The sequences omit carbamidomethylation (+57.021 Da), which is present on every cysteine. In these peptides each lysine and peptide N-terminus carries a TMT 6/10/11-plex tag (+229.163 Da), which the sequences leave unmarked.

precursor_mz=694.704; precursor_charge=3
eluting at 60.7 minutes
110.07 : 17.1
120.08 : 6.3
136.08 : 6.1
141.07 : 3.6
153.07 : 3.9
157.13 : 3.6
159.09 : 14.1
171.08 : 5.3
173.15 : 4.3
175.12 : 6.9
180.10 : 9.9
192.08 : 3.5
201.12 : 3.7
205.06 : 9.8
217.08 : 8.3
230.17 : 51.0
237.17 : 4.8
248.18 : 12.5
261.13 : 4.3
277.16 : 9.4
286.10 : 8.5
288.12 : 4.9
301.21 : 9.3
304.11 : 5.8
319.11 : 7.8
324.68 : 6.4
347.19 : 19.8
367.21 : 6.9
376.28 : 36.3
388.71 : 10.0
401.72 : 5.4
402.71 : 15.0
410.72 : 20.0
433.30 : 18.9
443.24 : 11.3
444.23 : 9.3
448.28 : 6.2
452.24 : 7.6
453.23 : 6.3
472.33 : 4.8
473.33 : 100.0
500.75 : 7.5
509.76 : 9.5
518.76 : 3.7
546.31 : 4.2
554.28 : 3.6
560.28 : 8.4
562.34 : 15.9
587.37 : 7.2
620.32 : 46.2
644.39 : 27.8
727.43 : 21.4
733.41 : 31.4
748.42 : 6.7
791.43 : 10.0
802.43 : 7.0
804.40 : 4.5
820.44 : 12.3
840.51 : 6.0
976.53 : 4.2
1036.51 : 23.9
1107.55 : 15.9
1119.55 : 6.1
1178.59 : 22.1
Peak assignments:
y1	376.28
y2	473.33
y2++	237.17
y3	587.37
y4	644.39
y5	791.43
b1	301.21
b2	448.28
b4	620.32
b5	733.41
b6	820.44
b8	1036.51
b9	1107.55
b10	1178.59
y5-CH4SO	727.43
y6-CH4SO	840.51
b6-H2O	802.43
LS internal	201.12
M[Oxidation]G internal	205.06
TN[Deamidated] internal	217.08
IM[Oxidation] internal	261.13
STN[Deamidated]-H2O internal	286.10
TN[Deamidated]A internal	288.12
STN[Deamidated] internal	304.11
M[Oxidation]GN internal	319.11
imm(F)	120.08
cleaved tag	230.17
Match: AFGDLSTN[Deamidated]AAIM[Oxidation]GNPK
Assignment confidence: almost certain
Alternative assignments: n/a
Modifications: deamidation on N8 and oxidation on M12 | Molecular formula: C85[13C]8H150N20[15N]2O29S | Calculated mass: 2081.0869 Da | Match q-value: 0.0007 | Observed mass: 2081.090 Da

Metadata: Source species: Oreochromis niloticus niloticus. Recorded for this sample: fraction: 10. The protease here was trypsin. MS instrument: Q Exactive | fragmentation: HCD.